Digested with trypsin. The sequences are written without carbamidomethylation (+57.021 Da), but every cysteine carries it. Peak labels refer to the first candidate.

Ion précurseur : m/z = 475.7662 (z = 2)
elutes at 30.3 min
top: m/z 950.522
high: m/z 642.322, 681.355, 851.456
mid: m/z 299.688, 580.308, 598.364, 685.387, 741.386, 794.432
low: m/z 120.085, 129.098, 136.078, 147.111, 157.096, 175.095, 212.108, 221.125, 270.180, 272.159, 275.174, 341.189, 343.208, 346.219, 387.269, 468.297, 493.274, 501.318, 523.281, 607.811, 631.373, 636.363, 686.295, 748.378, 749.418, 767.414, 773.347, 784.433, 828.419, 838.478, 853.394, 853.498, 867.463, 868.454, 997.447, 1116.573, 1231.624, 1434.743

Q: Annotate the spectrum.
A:
147.111 y1 +K
275.174 y2 +Q
493.274 y4 +FA
580.308 y5 +S
681.355 y6 +T
341.189 y6++
794.432 y7 +I
851.456 y8 +G
157.096 b2 +VG
270.180 b3 +I
129.098 a2
950.522 p
272.159 GIT internal

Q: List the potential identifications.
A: VGITSFAQK
Confidence: high, 99%

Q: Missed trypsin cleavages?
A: Zero.

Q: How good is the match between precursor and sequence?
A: The error is -5.7 ppm relative to the theoretical m/z of 475.7689.